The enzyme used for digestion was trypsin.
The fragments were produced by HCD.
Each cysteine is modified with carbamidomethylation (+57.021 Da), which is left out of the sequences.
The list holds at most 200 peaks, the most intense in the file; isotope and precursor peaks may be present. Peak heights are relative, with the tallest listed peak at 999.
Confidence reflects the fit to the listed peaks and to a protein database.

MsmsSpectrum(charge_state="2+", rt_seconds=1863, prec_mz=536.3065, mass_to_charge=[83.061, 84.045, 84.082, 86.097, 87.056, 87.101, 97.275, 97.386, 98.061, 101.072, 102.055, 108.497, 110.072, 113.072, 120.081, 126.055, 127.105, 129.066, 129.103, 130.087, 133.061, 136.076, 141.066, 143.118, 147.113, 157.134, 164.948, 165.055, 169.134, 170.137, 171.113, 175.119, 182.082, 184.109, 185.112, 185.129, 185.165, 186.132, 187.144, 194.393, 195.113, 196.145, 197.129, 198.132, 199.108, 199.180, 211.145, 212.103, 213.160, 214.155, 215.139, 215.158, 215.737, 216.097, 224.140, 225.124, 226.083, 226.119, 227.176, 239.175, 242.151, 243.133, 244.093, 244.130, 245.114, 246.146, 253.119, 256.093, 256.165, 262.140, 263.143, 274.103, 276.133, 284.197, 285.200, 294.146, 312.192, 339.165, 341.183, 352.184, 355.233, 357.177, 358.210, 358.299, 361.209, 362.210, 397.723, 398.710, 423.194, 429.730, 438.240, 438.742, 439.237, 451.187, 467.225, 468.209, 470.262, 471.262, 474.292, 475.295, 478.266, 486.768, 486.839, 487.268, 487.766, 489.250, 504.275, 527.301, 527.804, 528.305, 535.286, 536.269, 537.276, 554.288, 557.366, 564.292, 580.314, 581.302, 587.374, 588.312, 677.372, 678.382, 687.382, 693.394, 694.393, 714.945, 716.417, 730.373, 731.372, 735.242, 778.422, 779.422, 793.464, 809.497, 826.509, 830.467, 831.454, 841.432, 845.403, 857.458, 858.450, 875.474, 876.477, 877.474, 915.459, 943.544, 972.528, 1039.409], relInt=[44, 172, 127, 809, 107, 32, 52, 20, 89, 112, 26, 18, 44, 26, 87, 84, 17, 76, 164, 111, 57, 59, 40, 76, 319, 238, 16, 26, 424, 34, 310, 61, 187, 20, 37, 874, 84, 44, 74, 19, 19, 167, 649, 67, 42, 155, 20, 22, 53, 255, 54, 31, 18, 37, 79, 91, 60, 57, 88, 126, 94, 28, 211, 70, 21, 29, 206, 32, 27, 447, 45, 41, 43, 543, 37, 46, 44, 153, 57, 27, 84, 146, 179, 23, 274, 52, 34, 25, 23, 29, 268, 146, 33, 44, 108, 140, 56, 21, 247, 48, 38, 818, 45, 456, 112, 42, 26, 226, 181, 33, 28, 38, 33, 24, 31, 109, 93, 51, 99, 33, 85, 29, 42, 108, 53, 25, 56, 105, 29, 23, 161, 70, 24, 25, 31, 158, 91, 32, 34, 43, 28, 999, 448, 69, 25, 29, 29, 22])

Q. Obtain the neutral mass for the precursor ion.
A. 1070.598 Da, where the mass equals 2 times (m/z − 1.00728).

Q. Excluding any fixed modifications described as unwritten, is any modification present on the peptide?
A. No reportable modification.

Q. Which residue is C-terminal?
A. Lysine (K).

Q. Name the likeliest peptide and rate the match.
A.
#1 QLNEIIVDK, probability 99%

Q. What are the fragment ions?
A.
- 84.045: imm(E-H2O)
- 84.082: imm(K-NH3)
- 86.097: imm(L/I)
- 87.056: imm(N)
- 87.101: imm(L/I) iso1
- 101.072: a1+
- 102.055: imm(E)
- 129.103: y1-H2O+
- 130.087: y1-NH3+
- 147.113: y1+
- 214.155: a2+
- 215.158: a2+ iso1
- 224.140: b2-H2O+
- 225.124: b2-NH3+
- 242.151: b2+
- 244.130: y2-H2O+
- 245.114: y2-NH3+
- 262.140: y2+
- 263.143: y2+ iso1
- 339.165: b3-NH3+
- 357.177: internal LNE
- 361.209: y3+
- 362.210: y3+ iso1
- 467.225: b4-H2O+
- 468.209: b4-NH3+
- 470.262: internal LNEI
- 471.262: internal LNEI iso1
- 474.292: y4+
- 475.295: y4+ iso1
- 527.301: precursor-H2O++
- 527.804: precursor-H2O++ iso1
- 528.305: precursor-H2O++ iso2
- 580.314: b5-H2O+
- 581.302: b5-NH3+
- 587.374: y5+
- 693.394: b6-H2O+
- 694.393: b6-H2O+ iso1
- 716.417: y6+
- 830.467: y7+
- 943.544: y8+

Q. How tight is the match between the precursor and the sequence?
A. The mass error is +1.2 ppm, as the calculated m/z is 536.3059.